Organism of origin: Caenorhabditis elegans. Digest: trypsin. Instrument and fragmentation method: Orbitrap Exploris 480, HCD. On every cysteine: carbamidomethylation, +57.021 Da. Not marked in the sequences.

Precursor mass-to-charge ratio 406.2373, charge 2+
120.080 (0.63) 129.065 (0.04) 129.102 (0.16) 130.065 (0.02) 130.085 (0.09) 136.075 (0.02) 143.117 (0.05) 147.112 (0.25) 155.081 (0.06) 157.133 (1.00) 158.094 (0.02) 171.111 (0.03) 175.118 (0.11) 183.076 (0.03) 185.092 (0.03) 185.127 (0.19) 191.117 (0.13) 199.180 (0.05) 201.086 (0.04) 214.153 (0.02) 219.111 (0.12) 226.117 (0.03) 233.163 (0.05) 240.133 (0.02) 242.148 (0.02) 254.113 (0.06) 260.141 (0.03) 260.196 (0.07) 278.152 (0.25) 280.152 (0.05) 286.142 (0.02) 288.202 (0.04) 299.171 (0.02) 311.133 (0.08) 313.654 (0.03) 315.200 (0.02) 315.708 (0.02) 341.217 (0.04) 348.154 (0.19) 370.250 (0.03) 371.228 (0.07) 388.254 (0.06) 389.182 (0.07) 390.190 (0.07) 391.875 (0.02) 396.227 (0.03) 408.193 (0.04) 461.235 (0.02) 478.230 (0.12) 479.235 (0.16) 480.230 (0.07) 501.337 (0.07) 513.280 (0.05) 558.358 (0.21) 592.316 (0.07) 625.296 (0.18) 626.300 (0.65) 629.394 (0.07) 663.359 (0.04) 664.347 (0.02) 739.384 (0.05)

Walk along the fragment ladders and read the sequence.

The precursor ion at m/z 406.2373 carries charge 2+, so its neutral mass is 810.460 Da.

y ions read from the C-terminal end; the starting point is water plus a proton (19.018):
y1 147.112: +128.094 = K
y2 260.196: +113.084 = L/I
y3 388.254: +128.058 = Q
y4 501.337: +113.083 = L/I
y5 558.358: +57.021 = G
y6 629.394: +71.036 = A
How far from the last y ion to MH+? 182.07 = a gap of unknown composition

The b series goes from the N-terminus, and its starting value is a proton (1.007):
b ion 183.076: +182.069 = a gap of unknown composition
b ion 254.113: +71.037 = A
b ion 311.133: +57.020 = G

Together the steps give {182.069}AGLQLK, with each open stretch written as its mass. I and L are not distinguished.

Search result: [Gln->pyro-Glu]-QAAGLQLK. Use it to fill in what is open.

182.069 Da is [Gln->pyro-Glu]-QA, whose residues add up to 182.069.
The peptide's calculated mass is 810.460 Da.

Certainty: 99%
Assigned peaks:
147.11: y1
558.36: y5
129.10: y1-H2O
130.09: y1-NH3
311.13: b4
501.34: y4
260.20: y2
371.23: y3-NH3
629.39: y6
254.11: b3
388.25: y3
155.08: a2
183.08: b2
226.12: a3
315.20: y6++